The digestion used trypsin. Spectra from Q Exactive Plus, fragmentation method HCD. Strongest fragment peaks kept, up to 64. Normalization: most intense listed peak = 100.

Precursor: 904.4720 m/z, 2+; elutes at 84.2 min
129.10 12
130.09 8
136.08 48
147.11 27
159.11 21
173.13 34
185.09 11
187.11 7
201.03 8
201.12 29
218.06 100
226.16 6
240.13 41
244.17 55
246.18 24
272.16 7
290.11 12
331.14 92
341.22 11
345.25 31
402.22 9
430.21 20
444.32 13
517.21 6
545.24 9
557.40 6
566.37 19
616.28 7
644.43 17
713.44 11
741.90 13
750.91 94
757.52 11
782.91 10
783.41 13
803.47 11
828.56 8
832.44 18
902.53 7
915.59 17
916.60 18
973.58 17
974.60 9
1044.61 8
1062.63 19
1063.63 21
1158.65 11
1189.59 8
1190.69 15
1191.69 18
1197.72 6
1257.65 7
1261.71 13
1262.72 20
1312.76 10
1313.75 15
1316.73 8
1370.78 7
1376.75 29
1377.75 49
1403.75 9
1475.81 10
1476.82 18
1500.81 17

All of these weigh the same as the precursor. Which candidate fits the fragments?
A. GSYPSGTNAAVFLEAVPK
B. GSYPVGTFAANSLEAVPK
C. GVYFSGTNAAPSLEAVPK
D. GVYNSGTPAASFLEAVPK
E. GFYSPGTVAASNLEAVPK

Option A, GSYPSGTNAAVFLEAVPK.

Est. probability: 90%
Labelled peaks:
* 147.11 = y1
* 244.17 = y2
* 803.47 = y7
* 902.53 = y8
* 973.58 = y9
* 1044.61 = y10
* 1158.65 = y11
* 1316.73 = y13
* 1403.75 = y14
* 1500.81 = y15
* 750.91 = y15 2+
* 832.44 = y16 2+
* 129.10 = y1-H2O
* 130.09 = y1-NH3
* 226.16 = y2-H2O
* 741.90 = y15-H2O 2+
* 290.11 = b3-H2O
* 136.08 = immonium Y